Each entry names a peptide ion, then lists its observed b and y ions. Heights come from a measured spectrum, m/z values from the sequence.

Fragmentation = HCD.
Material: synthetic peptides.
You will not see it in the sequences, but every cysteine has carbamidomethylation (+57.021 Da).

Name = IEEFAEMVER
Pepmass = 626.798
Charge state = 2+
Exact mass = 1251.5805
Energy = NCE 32
mz	Relative	annotation
175.119	170	y1
243.134	590	b2
304.162	70	y2
372.177	170	b3
403.230	110	y3
519.245	10	b4
534.270	280	y4
663.313	330	y5
734.350	570	y6
881.419	550	y7
1010.461	1000	y8
1139.504	370	y9

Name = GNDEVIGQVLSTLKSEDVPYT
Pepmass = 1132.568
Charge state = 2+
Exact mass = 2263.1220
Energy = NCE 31
mz	Relative	annotation
283.129	180	y2
287.099	50	b3
380.182	1000	y3
416.141	130	b4
479.250	40	y4
515.210	170	b5
628.294	60	b6
685.315	30	b7
813.374	50	b8
912.442	70	b9
938.447	70	y8
1025.526	60	b10
1051.531	30	y9
1112.558	20	b11
1152.578	30	y10
1239.610	70	y11
1352.694	50	y12
1451.763	30	y13
1636.843	30	y15
1785.886	40	b17
1884.955	60	b18

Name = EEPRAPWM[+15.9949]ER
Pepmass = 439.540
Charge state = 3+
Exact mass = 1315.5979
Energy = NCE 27
mz	Relative	annotation
175.119	60	y1
259.092	30	b2
304.162	90	y2
367.668	60	y5++
451.197	220	y3
481.237	50	y7++
529.764	1000	y8++
594.285	20	y9++
637.276	100	y4
734.329	40	y5
805.366	10	y6

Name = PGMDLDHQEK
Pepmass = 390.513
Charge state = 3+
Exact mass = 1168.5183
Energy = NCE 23
mz	Relative	annotation
147.113	80	y1
155.081	70	b2
271.140	210	y4++
276.155	20	y2
286.122	20	b3
328.654	40	y5++
383.663	60	b7++
385.196	230	y6++
401.149	230	b4
404.214	60	y3
442.709	100	y7++
447.692	80	b8++
508.229	190	y8++
512.214	140	b9++
514.233	40	b5
536.740	1000	y9++
541.273	130	y4
629.260	100	b6
656.300	90	y5
766.319	20	b7
769.384	40	y6
884.411	100	y7

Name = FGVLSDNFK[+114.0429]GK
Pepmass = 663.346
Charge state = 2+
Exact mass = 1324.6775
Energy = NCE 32
mz	Relative	annotation
147.113	30	y1
204.134	120	y2
205.097	530	b2
304.166	520	b3
417.250	20	b4
446.272	260	y3
455.225	20	y7++
511.767	60	y8++
561.301	10	y9++
589.812	10	y10++
593.341	130	y4
707.383	180	y5
822.410	260	y6
909.442	1000	y7
1022.527	610	y8
1121.595	40	y9
1178.616	80	y10

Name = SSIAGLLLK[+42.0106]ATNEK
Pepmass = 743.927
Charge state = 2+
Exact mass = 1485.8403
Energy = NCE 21
mz	Relative	annotation
147.113	80	y1
175.071	20	b2
276.155	150	y2
288.155	220	b3
359.193	280	b4
390.198	480	y3
416.214	90	b5
479.782	20	y8++
491.246	490	y4
529.298	320	b6
562.283	730	y5
564.835	30	y10++
600.353	180	y11++
606.353	70	b12++
642.382	360	b7
656.895	190	y12++
732.389	940	y6
755.466	260	b8
845.473	1000	y7
925.572	290	b9
958.557	880	y8
996.609	220	b10
1071.641	200	y9
1097.656	240	b11
1128.662	710	y10
1199.699	330	y11
1211.699	50	b12
1312.783	20	y12
1340.742	90	b13

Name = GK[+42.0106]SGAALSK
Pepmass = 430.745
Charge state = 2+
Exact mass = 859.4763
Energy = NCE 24
mz	Relative	annotation
147.113	70	y1
228.134	390	b2
234.145	90	y2
315.166	90	b3
347.229	40	y3
402.235	90	y8++
418.266	40	y4
489.303	30	y5
546.325	160	y6
633.357	1000	y7

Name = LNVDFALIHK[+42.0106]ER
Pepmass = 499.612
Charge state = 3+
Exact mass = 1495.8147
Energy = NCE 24
mz	Relative	annotation
175.119	20	y1
228.134	330	b2
304.162	10	y2
306.167	30	y4++
327.203	40	b3
362.709	30	y5++
419.251	50	y6++
454.769	130	y7++
474.267	50	y3
528.303	420	y8++
585.817	610	y9++
611.326	160	y4
635.351	1000	y10++
692.373	530	y11++
724.410	100	y5
837.494	50	y6
908.531	30	y7
1055.600	10	y8
1170.627	10	y9

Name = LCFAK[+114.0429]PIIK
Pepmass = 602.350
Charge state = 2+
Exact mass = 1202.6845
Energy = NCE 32
mz	Relative	annotation
147.113	240	y1
260.197	110	y2
274.122	440	b2
421.190	40	b3
465.792	60	y7++
470.334	720	y4
545.807	180	y8++
712.472	250	y5
734.365	80	b5
783.509	440	y6
831.418	50	b6
930.577	1000	y7
944.502	60	b7
1090.608	110	y8

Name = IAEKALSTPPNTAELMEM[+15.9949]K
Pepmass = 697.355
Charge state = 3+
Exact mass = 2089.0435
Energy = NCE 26
mz	Relative	annotation
147.113	30	y1
185.128	50	b2
294.148	40	y2
423.191	30	y3
442.266	40	b4
456.263	10	b9++
484.725	30	y8++
513.303	20	b5
554.231	80	y4
561.811	10	b11++
590.273	40	y10++
612.335	70	b12++
626.387	70	b6
638.799	1000	y11++
667.315	100	y5
689.323	60	y12++
712.375	30	b14++
713.419	50	b7
796.358	90	y6
814.467	420	b8
867.395	130	y7
953.468	40	y17++
968.443	80	y8
988.987	40	y18++
1179.538	180	y10
1276.591	20	y11

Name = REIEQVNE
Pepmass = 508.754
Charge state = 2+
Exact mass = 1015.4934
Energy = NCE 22
mz	Relative	annotation
148.060	210	y1
262.103	580	y2
286.151	10	b2
328.672	150	b5++
361.172	70	y3
378.206	130	b6++
399.235	100	b3
435.227	90	b7++
489.230	20	y4
528.278	150	b4
618.273	10	y5
656.336	650	b5
755.405	1000	b6
869.448	320	b7

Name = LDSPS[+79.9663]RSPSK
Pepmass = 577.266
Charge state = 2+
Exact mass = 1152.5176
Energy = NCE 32
mz	Relative	annotation
147.113	270	y1
229.118	500	b2
234.145	110	y2
316.150	130	b3
331.198	390	y3
419.695	310	y7++
463.211	1000	y8++
520.724	140	y9++
838.382	180	y7
925.414	180	y8
1040.441	90	y9

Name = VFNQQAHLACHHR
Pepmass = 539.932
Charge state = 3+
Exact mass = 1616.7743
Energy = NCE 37
mz	Relative	annotation
175.119	640	y1
247.144	180	b2
312.178	440	y2
449.237	210	y3
465.727	460	y7++
501.246	190	y8++
609.267	380	y4
680.305	1000	y5
686.326	530	y11++
759.860	270	y12++
793.389	920	y6
930.448	770	y7
1001.485	570	y8
1129.543	260	y9